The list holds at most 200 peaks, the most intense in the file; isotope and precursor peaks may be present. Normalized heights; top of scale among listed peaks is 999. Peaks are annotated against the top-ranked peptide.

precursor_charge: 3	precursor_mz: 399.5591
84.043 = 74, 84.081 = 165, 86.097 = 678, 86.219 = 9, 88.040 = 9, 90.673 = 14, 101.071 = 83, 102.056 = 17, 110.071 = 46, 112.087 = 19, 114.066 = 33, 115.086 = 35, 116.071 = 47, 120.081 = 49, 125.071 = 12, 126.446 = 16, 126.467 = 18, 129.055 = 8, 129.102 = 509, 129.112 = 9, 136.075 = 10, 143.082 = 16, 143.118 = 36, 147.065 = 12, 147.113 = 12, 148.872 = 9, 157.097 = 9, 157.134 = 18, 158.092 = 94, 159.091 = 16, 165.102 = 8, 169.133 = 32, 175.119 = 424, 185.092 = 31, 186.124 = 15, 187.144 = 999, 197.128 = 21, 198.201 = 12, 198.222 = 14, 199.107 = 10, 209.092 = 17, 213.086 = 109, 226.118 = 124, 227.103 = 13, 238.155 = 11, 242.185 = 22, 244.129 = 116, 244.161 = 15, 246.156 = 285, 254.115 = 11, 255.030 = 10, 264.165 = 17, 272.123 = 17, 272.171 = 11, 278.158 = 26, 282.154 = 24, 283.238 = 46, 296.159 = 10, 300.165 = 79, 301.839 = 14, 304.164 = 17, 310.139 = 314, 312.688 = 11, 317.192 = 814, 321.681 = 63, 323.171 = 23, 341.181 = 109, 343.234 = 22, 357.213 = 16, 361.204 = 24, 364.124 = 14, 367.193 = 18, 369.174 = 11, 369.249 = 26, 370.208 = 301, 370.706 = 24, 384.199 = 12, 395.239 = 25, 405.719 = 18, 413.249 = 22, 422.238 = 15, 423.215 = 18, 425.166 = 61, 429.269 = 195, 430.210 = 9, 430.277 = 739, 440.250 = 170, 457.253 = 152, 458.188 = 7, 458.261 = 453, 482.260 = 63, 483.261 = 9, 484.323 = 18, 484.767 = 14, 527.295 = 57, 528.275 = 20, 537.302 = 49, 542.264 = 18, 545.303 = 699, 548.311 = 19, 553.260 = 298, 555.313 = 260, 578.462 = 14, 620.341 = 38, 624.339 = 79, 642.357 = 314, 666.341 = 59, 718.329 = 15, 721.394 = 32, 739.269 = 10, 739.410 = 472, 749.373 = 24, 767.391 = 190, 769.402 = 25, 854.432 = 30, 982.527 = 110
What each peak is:
175.12: y1 +R
246.16: y2 +A
317.19: y3 +A
430.28: y4 +L
545.30: y5 +D
642.36: y6 +P
321.68: y6^2
739.41: y7 +P
370.21: y7^2
854.43: y8 +D
982.53: y9 +K
548.31: y10^2 +I
343.23: b3 +TIK
458.26: b4 +D
555.31: b5 +P
278.16: b5^2
767.39: b7 +PD
384.20: b7^2
158.09: y1-NH3
300.17: y3-NH3
413.25: y4-NH3
527.30: y5-H2O
528.28: y5-NH3
624.34: y6-H2O
721.39: y7-H2O
361.20: y7-H2O^2
197.13: b2-H2O
440.25: b4-H2O
537.30: b5-H2O
749.37: b7-H2O
187.14: a2
115.09: internal AA-CO
143.08: internal AA
185.09: internal DP-CO
213.09: internal DP
242.19: internal IK
244.13: internal KD
310.14: internal DPP
341.18: internal KDP
357.21: internal IKD
425.17: internal DPPD
84.08: imm K-NH3
86.10: imm L/I
88.04: imm D
112.09: imm R-NH3
129.11: imm R
370.71: y7^2 13C
Peptide matches: {"TIKDPPDLAAR": "99%"}
Elemental formula: C52H89N15O17
Theoretical neutral mass: 1195.6561 Da
Mass error: -0.5 ppm
Backbone bonds with an ion: 10 of 10
From protein: phosphoserine phosphatase (SMACR_05447, A0A8S8ZJR3)
Residues: 296-306
Organism: Sordaria macrospora
Observed mass: 1195.655 Da

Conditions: Sample: Sordaria macrospora. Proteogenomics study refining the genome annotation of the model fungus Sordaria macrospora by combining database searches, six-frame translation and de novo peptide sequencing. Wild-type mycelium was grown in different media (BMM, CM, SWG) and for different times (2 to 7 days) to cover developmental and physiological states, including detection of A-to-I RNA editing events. Sample conditions: strain: R19027 (wild type); genotype: wild type; genome: PRJNA391581; material: mycelium; time: 7 days; medium: BMM liquid medium; method: trypsin digestion, pH 8. Protein cleavage by trypsin.